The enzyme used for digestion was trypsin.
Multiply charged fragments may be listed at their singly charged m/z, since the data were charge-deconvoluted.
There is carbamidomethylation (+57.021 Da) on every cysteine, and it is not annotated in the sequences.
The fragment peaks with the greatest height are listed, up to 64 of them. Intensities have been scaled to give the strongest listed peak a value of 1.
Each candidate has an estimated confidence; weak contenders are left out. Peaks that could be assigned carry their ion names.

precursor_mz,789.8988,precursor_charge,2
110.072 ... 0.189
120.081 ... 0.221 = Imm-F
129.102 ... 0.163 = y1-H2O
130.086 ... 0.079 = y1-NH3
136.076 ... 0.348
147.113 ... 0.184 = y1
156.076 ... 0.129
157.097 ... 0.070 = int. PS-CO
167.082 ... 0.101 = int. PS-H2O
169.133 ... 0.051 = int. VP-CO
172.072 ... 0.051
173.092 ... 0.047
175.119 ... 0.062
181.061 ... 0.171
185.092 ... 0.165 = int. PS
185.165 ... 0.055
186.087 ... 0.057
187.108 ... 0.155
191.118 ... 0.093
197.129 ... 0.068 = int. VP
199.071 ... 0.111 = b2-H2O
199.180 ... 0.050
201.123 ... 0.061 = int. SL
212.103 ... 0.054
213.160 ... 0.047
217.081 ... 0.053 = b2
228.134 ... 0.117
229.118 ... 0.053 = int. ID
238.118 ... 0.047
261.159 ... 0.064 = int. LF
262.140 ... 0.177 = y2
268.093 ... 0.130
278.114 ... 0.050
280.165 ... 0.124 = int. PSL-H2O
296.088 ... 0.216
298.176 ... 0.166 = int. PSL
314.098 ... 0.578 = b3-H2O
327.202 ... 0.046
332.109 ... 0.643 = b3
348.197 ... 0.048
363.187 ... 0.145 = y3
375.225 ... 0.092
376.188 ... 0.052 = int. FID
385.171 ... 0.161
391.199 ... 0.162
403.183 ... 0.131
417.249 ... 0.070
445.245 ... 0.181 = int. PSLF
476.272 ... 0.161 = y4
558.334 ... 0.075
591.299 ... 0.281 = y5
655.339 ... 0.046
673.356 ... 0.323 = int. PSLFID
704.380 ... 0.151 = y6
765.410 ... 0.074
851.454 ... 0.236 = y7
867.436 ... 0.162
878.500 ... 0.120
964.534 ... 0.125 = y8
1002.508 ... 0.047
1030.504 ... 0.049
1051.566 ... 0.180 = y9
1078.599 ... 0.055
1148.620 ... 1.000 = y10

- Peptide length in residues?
  Residue count: 14.

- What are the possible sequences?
  ESDVPSLFIDITDK
Estimated probability: 99%